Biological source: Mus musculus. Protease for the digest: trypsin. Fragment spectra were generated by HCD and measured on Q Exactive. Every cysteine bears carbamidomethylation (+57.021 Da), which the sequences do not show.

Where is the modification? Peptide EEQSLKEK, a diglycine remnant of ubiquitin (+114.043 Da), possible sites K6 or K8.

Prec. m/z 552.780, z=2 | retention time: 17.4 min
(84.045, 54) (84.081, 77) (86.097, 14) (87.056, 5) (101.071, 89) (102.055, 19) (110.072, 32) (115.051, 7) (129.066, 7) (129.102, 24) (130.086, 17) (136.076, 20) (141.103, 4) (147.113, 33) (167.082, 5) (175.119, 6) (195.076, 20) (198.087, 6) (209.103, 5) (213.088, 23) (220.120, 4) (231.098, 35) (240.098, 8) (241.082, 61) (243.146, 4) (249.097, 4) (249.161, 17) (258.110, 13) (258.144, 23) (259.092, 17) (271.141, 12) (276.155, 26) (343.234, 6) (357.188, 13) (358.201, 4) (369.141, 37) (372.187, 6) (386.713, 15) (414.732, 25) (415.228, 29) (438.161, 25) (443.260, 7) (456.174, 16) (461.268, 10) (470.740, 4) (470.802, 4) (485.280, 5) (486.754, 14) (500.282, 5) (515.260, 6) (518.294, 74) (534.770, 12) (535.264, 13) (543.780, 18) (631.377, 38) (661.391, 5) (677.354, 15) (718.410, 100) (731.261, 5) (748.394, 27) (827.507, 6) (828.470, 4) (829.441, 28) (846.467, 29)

For y1 at 147.113 and y2 at 276.155, K6 gives a match and placement on K8 gives none. The site is K6, that is, EEQSLK(gg)EK.

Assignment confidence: very strong
Peaks accounted for:
immonium E-H2O	84.05
immonium K-NH3	84.08
immonium L/I	86.10
immonium Q	101.07
a1	102.06
y1-H2O	129.10
y1-NH3	130.09
y1	147.11
a2	231.10
internal EQ-H2O	240.10
b2-H2O	241.08
internal EQ	258.11
y2-H2O	258.14
b2	259.09
y2	276.16
b3-H2O	369.14
internal K(gg)E	372.19
y6-H2O++	414.73
y6-NH3++	415.23
internal SLK(gg)	443.26
b4-H2O	456.17
y3-H2O	500.28
y3	518.29
p-H2O++	543.78
y4	631.38
y5	718.41
y6-NH3	829.44
y6	846.47